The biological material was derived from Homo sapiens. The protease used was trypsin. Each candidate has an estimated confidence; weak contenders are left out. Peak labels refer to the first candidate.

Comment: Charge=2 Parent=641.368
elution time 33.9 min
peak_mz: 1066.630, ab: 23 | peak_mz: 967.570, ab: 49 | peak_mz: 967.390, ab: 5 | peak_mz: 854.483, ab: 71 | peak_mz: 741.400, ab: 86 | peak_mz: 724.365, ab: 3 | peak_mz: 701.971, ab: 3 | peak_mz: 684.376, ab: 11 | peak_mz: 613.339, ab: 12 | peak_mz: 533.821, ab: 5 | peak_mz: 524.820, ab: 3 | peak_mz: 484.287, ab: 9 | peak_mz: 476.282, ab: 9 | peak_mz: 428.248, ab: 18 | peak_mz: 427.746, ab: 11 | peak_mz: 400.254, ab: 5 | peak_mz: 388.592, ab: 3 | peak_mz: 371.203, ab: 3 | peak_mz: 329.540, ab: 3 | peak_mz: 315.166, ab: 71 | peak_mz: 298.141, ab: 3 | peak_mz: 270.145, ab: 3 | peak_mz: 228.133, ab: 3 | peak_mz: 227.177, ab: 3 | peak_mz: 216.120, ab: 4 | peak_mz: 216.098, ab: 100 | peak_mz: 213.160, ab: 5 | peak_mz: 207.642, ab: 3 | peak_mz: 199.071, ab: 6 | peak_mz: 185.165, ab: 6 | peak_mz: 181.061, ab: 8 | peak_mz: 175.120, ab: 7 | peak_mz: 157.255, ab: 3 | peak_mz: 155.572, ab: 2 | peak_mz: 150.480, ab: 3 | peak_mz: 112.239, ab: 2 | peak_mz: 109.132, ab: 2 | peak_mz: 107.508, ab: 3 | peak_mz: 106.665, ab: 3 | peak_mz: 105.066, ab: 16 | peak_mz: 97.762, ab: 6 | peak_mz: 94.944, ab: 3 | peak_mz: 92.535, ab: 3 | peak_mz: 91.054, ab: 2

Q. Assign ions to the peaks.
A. 175.12 y1, 476.28 y4, 613.34 y5, 684.38 y6, 741.40 y7, 371.20 y7(2+), 854.48 y8, 427.75 y8(2+), 967.57 y9, 484.29 y9(2+), 1066.63 y10, 533.82 y10(2+), 216.10 b2, 315.17 b3, 428.25 b4, 524.82 y10-H2O(2+), 199.07 b2-NH3, 298.14 b3-NH3, 400.25 a4, 185.17 int. VI-CO, 213.16 int. VI, 227.18 int. IL, 228.13 int. QV

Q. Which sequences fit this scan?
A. SQVILGAHSITR [confident, 99%]

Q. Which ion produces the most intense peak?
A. What appears at m/z 216.098 is b2, namely the first 2 residues (SQ), charge 1+.

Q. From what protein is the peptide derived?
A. Granzyme A (GZMA, P12544), residues 76 to 87.

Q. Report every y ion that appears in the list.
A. y1, y4, y5, y6, y7, y8, y9 and y10.